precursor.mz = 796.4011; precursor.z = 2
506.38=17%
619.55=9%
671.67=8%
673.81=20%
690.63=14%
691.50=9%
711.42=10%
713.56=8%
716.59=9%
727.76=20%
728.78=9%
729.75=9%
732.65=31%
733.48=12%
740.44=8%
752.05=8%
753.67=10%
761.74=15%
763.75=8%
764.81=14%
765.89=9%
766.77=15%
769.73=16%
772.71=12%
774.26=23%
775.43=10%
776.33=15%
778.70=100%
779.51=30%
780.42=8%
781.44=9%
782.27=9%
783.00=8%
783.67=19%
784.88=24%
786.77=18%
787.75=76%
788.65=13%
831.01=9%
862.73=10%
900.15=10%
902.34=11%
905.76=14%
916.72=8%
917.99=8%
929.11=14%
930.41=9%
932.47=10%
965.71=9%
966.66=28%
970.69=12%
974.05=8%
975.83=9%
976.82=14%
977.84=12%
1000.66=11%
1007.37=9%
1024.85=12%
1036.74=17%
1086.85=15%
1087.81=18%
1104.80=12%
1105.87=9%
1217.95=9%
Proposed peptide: DMQIQNATAIM(+15.99)IAR, probability 99%
PTMs: oxidation on M11; Elemental formula: C65H114N20O22S2; Monoisotopic mass: 1590.7858 Da; Precursor mass error: +1.2 ppm; Intensity explained: 20%; Neutral mass: 1590.788 Da; Residues whose order the peaks leave open: D1-Q3, A7-T8, M11-R14
Peak identities: 506.38 is y4+ | 619.55 is y5+ | 690.63 is y6+ | 862.73 is y8+ | 976.82 is y9+ | 1104.80 is y10+ | 1217.95 is y11+ | 713.56 is b6-NH3+ | 1086.85 is b10+ or y10-H2O+ | 787.75 is precursor-H2O++ | 1105.87 is y10+ iso1

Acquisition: Taxonomy: Selaginella moellendorffii. Sample details: run type: fraction series; material: green tissue; extract: native protein extract, size exclusion chromatography; fraction: SEC fraction 06. The peptides result from digestion with trypsin. Spectra from Orbitrap Fusion Lumos. The fragment scans are low resolution (about ±0.5 m/z).